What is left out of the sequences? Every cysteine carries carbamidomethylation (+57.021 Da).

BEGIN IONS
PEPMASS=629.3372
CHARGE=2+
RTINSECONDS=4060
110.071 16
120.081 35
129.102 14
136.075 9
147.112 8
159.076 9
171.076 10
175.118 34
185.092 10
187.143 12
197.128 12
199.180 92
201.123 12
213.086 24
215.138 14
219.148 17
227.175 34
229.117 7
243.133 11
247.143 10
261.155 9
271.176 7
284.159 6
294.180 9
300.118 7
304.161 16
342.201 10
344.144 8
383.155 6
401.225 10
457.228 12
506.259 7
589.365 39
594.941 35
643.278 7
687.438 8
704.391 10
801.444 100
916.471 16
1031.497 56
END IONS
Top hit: LLDDPDSTLIR - almost certain
PTMs: none
Calculated mass: 1256.6612 Da
Mass error: -1.1 ppm
Explained intensity: 69%
Bond coverage: 6 of 10
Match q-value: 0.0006
From protein: Bm4435 (Bm4435, A0A4E9EYK4)
Precursor neutral mass: 1256.660 Da
Termini: one end was not made by the enzyme
Order not fixed by the main ion series: S7-I10
Interpreted peaks: 801.444 y7 | 199.180 a2 | 1031.497 y9 | 589.365 y5 | 227.175 b2 | 175.118 y1 | 213.086 int DP | 916.471 y8 | 215.138 int TL | 457.228 b4 | 187.143 int TL-CO | 201.123 int LD-CO | 197.128 int TL-H2O | 342.201 b3 | 185.092 int DP-CO | 704.391 y6 | 401.225 y7++ | 344.144 int LDD | 300.118 int PDS | 271.176 y2-NH3 | 229.117 int LD

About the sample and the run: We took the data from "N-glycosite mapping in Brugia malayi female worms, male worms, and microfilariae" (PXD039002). The sample material stems from Brugia malayi. Proteolysis was carried out with trypsin. Spectra from Q Exactive, fragmentation method HCD.